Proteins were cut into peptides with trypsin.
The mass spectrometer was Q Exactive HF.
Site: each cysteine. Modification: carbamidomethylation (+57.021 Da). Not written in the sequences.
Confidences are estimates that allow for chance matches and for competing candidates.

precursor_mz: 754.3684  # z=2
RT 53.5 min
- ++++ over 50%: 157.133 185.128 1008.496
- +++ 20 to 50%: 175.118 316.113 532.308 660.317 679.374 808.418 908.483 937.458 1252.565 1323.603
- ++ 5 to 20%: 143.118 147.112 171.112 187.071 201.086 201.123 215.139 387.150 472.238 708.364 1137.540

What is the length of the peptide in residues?
14 residues in total.

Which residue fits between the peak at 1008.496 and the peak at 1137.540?
Spacing 129.044 -> glutamine (Q) with deamidation, residue mass 129.043.

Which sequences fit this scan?
ALADQ[Deamidated]AEEFSNLAK
Probability: 99%
Other contenders: n/a

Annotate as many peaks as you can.
147.112: y1; 157.133: a2; 185.128: b2; 187.071: int AD; 201.086: int Q[Deamidated]A; 201.123: y2-NH3; 316.113: int ADQ[Deamidated]; 387.150: int ADQ[Deamidated]A; 532.308: y5; 679.374: y6; 808.418: y7; 937.458: y8; 1008.496: y9; 1137.540: y10; 1252.565: y11; 1323.603: y12

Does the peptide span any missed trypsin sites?
Missed cleavages: none.

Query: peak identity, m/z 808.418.
The peak at m/z 808.418 is the ion y7, which here means the last 7 residues (EFSNLAK), charge 1+.

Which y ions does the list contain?
y1, y5, y6, y7, y8, y9, y10, y11 and y12.